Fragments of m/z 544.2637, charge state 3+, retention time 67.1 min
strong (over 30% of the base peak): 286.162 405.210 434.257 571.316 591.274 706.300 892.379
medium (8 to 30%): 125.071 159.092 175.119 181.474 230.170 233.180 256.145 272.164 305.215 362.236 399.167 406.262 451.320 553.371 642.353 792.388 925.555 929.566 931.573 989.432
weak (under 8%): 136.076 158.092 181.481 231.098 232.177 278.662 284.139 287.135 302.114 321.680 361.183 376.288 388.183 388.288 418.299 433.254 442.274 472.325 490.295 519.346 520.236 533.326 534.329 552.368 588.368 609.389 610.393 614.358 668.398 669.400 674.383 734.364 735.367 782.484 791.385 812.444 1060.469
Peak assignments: {"y1": 175.119, "y3": 405.210, "y4": 520.236, "y5": 591.274, "y6": 706.300, "y7": 892.379, "y8": 989.432, "y9": 1060.469, "b1": 434.257, "b2": 571.316, "b2(2+)": 286.162, "b3": 642.353, "b3(2+)": 321.680, "y1-NH3": 158.092, "y2-NH3": 287.135, "y3-NH3": 388.183, "a1": 406.262, "a3": 614.358, "TE internal": 231.098, "PW-CO internal": 256.145, "PW internal": 284.139, "WD internal": 302.114, "PWD internal": 399.167, "W immonium": 159.092, "whole tag": 305.215}
Proposed peptide: [TMTpro]-EHAPWDADTER (0.99)
PTMs: a TMTpro tag on the N-terminus
Elemental formula: C64[13C]7H104N18[15N]2O24
Theoretical neutral mass: 1629.7708 Da
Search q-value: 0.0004

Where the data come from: The study's record names Homo sapiens and Mus musculus. The sample: run type: fraction series; material: hippocampus; tmt channels: wild type and Crbn knockout mice (4 each); fraction: 7. Proteolytic enzyme: trypsin. Instrument and fragmentation method: Orbitrap Eclipse, HCD.